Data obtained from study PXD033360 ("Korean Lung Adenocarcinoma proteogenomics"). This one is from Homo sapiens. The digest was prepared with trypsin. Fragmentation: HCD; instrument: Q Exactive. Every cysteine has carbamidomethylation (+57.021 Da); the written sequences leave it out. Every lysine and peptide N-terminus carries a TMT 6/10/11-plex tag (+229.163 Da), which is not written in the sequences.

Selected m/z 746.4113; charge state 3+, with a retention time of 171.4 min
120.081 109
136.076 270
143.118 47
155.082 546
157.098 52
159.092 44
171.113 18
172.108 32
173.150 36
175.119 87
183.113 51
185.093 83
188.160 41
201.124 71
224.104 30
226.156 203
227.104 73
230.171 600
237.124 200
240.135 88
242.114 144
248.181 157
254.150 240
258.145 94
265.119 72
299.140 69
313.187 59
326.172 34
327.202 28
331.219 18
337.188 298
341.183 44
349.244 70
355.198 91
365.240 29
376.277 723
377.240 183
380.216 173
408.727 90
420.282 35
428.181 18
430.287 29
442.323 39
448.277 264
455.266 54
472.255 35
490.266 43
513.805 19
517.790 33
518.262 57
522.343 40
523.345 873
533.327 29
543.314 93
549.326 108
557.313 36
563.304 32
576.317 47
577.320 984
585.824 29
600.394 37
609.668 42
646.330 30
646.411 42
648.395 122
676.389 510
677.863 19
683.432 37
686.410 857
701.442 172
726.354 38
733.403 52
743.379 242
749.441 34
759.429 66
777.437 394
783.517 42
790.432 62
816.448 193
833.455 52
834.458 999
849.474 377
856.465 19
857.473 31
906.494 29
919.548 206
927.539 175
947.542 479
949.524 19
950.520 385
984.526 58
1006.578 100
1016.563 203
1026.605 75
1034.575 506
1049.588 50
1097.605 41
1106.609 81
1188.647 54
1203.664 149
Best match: FAEVTGLSPGVTYYFK
Match probability: 99%
Not ruled out: none
Intensity explained: 78%
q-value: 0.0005
From protein: Fibronectin (FN1, P02751)
Organism: Homo sapiens
Observed mass: 2236.212 Da
Cleavage: one end was not made by the enzyme
Order taken from the database: none
Fragment assignments:
120.08	imm F
136.08	imm Y
143.12	GL-CO internal
155.08	PG internal
157.10	GV internal
171.11	GL internal
183.11	VT-H2O internal
185.09	SP internal
201.12	VT internal
224.10	SPG-H2O internal
230.17	tag ion
237.12	TY-CO internal
240.14	VTG-H2O internal
242.11	SPG internal
254.15	PGV internal
258.15	VTG internal
265.12	TY internal
341.18	SPGV internal
349.24	a1
355.20	GLSP internal
376.28	y1
377.24	b1
420.28	a2
428.18	TYY internal
448.28	b2
518.26	PGVTY internal
523.35	y2
549.33	a3
577.32	b3
648.40	a4
676.39	b4
686.41	y3
749.44	a5
759.43	b5-H2O
777.44	b5
816.45	b6-H2O
834.46	b6
849.47	y4
919.55	a7
947.54	b7
950.52	y5
1006.58	a8
1016.56	b8-H2O
1034.58	b8
1049.59	y6
1106.61	y7
1188.65	b10
1203.66	y8